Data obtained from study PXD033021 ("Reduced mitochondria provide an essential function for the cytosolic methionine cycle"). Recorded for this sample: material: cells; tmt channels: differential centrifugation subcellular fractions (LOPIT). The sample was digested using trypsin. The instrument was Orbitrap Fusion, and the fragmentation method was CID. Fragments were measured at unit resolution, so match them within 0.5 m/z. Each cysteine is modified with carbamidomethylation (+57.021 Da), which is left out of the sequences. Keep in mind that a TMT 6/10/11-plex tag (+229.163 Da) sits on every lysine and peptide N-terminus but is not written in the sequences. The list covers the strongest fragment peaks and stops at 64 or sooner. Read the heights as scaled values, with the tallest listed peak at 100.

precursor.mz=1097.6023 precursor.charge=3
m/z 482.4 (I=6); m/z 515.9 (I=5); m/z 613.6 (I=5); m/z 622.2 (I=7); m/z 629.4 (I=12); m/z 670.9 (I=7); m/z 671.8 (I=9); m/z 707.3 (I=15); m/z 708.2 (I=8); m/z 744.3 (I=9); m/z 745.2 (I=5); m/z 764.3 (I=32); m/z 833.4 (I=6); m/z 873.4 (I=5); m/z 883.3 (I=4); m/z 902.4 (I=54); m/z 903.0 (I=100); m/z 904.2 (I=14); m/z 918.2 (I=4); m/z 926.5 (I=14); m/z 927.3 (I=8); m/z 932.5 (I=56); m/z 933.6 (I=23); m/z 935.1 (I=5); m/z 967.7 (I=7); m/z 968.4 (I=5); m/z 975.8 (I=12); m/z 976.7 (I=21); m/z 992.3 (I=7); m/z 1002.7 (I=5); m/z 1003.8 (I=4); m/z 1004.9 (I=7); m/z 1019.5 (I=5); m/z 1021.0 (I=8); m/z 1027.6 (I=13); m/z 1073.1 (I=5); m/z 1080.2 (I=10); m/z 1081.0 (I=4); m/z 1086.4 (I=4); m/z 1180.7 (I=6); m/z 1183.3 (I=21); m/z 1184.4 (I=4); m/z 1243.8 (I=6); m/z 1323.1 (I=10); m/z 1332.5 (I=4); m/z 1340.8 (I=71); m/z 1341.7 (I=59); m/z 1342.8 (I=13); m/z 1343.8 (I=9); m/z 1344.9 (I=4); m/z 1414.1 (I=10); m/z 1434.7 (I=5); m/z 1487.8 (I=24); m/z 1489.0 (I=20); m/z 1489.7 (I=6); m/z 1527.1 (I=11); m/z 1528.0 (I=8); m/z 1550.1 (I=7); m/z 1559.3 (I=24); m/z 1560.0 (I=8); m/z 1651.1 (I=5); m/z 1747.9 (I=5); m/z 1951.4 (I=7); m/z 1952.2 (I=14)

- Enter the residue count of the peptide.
  It contains 28 residues.

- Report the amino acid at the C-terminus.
  R, that is, arginine.

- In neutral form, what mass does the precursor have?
  Using (m/z − 1.00728) × 3, the mass is 3289.785 Da.

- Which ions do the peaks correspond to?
  y12 at 1340.8; y12 iso1 at 1341.7; b7 at 932.5; b15++ at 902.4; b13++ at 764.3; y13 at 1487.8; b27++ at 1559.3; b7 iso1 at 933.6; b20++ at 1183.3; y13 iso1 at 1489.0; y8 at 926.5; y9 at 1027.6; y5 or b4 at 629.4; b13 at 1527.1; y13++ at 744.3; b13 iso1 at 1528.0; y8 iso1 at 927.3; b27-H2O++ at 1550.1; y12++ at 670.9; b6 at 833.4; b10 at 1243.8; y15-NH3 at 1747.9; y19++ at 1081.0

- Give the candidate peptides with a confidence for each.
  #1 NATLFGVPTLVAINYFPTDTPAEIELVR (99%)

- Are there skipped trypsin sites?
  Count: 0.